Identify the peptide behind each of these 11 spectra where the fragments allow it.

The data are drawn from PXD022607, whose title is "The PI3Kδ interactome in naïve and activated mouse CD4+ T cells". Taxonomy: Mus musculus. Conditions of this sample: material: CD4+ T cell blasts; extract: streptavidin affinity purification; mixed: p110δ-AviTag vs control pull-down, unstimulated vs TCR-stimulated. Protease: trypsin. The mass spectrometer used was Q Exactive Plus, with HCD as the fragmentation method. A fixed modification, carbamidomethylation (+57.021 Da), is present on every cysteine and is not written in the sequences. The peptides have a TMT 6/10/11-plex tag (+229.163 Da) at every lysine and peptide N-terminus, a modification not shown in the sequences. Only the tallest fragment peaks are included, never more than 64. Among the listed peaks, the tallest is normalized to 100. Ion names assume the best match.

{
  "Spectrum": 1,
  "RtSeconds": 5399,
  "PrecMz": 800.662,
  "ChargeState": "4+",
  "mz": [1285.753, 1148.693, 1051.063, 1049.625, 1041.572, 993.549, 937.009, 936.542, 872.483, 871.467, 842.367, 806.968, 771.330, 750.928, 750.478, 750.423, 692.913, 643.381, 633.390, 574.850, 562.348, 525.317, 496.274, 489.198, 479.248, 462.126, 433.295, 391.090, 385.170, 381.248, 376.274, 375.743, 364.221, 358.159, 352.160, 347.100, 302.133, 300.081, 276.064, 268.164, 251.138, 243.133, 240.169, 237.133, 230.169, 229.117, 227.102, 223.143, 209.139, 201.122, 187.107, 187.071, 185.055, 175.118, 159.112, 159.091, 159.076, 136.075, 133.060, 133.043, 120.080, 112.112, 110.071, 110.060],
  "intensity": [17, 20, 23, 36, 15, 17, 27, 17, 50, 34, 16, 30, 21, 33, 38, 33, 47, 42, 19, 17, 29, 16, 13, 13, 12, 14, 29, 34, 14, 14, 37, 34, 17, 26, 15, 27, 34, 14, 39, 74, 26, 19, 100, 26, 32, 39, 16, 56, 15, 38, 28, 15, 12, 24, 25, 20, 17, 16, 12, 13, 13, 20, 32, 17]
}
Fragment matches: none made
What it could be: unknown

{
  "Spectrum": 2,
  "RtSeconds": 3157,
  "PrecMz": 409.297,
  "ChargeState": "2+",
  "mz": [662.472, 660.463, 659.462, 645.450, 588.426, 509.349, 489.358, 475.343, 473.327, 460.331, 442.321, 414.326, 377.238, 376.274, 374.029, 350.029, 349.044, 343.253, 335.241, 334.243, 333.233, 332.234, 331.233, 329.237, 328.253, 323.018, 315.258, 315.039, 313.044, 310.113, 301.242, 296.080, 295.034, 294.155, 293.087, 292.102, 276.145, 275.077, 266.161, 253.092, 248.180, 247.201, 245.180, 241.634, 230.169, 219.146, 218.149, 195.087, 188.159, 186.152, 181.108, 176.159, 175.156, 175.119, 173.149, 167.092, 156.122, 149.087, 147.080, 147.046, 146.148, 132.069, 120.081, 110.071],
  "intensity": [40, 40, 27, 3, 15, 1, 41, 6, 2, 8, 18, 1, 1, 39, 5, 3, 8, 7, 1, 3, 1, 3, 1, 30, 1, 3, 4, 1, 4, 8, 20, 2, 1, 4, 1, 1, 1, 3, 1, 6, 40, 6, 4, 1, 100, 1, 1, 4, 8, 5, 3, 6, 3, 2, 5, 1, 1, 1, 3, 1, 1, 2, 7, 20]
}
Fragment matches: none made
What it could be: no confident match

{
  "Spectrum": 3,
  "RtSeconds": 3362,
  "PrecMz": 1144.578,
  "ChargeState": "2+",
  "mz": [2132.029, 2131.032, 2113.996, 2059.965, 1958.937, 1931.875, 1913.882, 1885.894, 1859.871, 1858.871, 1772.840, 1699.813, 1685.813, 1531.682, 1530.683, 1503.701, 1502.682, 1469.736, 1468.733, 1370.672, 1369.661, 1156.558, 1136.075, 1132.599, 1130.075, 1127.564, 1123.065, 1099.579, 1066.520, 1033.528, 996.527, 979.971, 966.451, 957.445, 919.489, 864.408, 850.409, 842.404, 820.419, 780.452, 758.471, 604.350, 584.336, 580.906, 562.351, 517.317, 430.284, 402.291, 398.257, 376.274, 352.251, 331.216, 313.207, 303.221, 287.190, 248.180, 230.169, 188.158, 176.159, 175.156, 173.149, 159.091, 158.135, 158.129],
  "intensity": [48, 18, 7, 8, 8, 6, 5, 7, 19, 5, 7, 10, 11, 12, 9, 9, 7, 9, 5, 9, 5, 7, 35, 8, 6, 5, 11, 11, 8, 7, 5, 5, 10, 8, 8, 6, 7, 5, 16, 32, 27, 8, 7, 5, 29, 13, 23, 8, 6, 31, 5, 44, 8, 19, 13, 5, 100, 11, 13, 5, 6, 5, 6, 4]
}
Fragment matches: none made
What it could be: unassigned

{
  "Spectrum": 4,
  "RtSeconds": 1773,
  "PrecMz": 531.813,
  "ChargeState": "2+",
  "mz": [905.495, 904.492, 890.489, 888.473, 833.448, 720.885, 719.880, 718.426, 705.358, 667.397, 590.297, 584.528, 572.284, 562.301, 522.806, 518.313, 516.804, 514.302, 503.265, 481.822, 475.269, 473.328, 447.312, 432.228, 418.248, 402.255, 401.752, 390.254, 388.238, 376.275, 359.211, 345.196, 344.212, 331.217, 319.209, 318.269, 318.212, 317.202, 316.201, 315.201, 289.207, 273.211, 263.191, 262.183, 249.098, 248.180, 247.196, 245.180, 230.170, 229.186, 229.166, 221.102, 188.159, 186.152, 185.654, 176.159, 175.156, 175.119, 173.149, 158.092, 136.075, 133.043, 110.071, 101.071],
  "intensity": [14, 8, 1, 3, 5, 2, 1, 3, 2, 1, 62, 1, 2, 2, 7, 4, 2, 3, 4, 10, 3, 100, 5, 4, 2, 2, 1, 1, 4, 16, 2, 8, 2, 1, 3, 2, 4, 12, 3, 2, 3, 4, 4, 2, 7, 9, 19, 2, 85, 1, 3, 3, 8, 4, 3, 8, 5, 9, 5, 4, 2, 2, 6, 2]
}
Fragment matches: none made
What it could be: not identified

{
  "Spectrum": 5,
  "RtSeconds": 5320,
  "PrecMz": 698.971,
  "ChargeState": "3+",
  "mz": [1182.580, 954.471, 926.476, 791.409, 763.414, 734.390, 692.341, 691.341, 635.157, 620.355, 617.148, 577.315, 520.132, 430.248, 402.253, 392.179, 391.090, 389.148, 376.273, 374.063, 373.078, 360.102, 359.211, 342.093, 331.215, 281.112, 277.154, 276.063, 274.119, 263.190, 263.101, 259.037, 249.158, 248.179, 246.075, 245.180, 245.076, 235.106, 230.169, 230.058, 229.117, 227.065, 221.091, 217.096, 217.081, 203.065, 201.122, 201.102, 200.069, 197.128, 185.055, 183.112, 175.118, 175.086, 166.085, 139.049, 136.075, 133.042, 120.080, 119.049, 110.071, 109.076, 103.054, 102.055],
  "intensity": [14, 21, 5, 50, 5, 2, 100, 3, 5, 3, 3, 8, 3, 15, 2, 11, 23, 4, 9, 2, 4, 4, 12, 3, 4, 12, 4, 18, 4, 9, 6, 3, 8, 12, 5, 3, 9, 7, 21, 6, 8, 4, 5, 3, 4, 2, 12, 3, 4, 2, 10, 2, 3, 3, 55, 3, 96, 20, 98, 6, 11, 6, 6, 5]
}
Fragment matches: 692.34 b4, 120.08 immonium F, 136.08 immonium Y, 166.09 y1, 791.41 b5, 391.09 internal-CDD, 230.17 whole tag, 954.47 b6, 133.04 immonium C(cam), 276.06 internal-CD, 430.25 b2, 1182.58 b8, 359.21 b1, 201.12 internal-LD-CO, 281.11 y2, 392.18 internal-YLD, 245.08 internal-DE, 577.32 b3, 229.12 internal-LD, 249.16 internal-YL-CO, 263.10 y2-H2O, 763.41 a5, 102.06 immonium E, 926.48 a6, 277.15 internal-YL, 360.10 internal-DDE, 274.12 internal-IC, 217.08 internal-DE-CO, 331.22 a1, 389.15 internal-DIC, 227.07 internal-DE-H2O, 520.13 internal-CDDE, 342.09 internal-DDE-H2O, 402.25 a2
What it could be: {"EAFDVYLDICDDEDF": "secure, 98%"}

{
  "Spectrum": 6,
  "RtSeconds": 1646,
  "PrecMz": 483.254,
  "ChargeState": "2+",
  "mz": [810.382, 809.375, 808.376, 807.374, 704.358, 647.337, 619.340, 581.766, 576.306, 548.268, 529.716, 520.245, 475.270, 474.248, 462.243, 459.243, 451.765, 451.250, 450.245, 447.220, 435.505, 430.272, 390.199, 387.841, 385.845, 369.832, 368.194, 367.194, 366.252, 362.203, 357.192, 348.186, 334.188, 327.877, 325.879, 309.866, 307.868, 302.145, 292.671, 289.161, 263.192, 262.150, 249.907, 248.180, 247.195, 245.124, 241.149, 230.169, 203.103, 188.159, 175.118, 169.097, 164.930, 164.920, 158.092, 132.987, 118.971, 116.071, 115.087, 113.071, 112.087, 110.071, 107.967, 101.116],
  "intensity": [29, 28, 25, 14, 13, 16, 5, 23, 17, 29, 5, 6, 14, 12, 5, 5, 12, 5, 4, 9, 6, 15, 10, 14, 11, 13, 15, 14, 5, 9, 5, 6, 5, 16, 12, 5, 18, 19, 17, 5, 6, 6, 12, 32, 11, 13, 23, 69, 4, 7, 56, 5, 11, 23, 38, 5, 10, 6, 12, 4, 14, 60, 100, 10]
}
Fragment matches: 230.17 whole tag, 175.12 y1, 158.09 y1-NH3, 548.27 b3, 302.15 y3-NH3, 576.31 y6, 647.34 b4, 112.09 immonium R-NH3, 704.36 b5, 245.12 y2-NH3, 474.25 prec-H2O++, 390.20 b1, 447.22 b2, 362.20 a1, 262.15 y2, 619.34 a4
What it could be: {"CGTVGSR": "favoured, 75%"}

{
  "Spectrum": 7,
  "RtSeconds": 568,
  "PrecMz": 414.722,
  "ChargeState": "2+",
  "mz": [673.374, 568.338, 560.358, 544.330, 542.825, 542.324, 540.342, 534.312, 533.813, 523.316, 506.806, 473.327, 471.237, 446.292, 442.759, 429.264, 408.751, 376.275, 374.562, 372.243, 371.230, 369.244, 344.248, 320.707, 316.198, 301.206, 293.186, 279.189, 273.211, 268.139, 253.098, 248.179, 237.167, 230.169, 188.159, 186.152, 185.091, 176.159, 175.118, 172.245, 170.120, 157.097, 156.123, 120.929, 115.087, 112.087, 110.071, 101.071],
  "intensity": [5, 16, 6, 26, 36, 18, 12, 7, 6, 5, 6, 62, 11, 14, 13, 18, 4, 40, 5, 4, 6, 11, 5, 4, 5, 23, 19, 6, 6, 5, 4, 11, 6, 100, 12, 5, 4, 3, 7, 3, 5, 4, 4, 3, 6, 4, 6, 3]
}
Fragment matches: none made
What it could be: not identified

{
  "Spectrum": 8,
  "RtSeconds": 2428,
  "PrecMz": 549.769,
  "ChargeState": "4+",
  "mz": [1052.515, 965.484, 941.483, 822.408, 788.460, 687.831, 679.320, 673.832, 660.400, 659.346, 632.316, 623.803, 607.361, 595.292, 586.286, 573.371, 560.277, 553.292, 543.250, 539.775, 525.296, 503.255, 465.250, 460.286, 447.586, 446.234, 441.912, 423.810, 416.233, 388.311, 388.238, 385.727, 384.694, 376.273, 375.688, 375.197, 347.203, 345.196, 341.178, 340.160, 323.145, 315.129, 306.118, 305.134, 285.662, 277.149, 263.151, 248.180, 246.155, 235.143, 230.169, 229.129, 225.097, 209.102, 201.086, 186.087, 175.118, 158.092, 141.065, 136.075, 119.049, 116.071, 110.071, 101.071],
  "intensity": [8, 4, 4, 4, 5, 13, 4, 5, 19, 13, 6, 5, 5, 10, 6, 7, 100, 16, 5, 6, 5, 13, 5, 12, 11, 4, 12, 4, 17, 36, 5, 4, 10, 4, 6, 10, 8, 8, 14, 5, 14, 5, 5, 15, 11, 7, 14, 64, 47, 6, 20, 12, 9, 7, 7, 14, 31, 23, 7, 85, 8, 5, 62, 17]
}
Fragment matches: none made
What it could be: unidentified

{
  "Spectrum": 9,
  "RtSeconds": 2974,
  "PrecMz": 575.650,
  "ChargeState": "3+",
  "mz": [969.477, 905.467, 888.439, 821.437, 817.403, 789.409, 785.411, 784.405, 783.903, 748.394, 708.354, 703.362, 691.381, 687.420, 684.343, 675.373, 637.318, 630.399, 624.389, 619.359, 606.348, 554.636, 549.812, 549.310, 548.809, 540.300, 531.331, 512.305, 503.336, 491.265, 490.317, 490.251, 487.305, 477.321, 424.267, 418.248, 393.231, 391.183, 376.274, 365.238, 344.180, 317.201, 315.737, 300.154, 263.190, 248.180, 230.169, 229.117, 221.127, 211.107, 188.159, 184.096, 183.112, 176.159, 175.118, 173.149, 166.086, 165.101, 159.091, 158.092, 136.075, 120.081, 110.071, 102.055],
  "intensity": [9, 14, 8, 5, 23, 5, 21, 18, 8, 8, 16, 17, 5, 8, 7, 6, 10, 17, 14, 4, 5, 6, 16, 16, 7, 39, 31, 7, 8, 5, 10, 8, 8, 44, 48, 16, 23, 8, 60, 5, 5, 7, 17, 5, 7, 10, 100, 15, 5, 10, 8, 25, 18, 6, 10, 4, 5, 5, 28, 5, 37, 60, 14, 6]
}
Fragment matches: none made
What it could be: no reliable match

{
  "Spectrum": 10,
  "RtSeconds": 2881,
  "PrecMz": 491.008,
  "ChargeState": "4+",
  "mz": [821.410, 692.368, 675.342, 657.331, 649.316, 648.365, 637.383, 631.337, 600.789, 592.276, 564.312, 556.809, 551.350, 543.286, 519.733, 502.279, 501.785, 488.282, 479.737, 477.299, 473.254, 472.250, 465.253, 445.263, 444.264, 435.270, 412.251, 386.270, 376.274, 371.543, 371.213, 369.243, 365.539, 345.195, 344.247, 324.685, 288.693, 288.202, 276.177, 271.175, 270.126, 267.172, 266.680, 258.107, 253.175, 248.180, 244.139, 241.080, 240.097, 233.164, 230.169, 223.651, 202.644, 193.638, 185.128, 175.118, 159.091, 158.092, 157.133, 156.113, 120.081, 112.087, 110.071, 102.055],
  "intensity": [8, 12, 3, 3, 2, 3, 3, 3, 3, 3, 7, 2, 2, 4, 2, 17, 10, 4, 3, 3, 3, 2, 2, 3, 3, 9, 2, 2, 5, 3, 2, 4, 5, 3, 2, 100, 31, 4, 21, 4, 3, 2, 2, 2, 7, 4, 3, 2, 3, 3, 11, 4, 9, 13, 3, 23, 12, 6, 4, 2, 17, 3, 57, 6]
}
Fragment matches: none made
What it could be: no reliable match

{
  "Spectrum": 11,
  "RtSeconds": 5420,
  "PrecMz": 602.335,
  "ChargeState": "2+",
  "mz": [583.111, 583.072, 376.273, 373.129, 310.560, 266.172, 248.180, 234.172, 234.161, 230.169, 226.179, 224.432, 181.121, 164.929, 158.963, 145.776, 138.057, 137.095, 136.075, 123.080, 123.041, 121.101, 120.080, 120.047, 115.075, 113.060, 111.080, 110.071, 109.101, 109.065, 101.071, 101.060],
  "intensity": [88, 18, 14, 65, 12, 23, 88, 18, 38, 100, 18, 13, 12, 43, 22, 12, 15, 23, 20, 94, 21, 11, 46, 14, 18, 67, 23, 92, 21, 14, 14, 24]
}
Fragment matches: none made
What it could be: no peptide assigned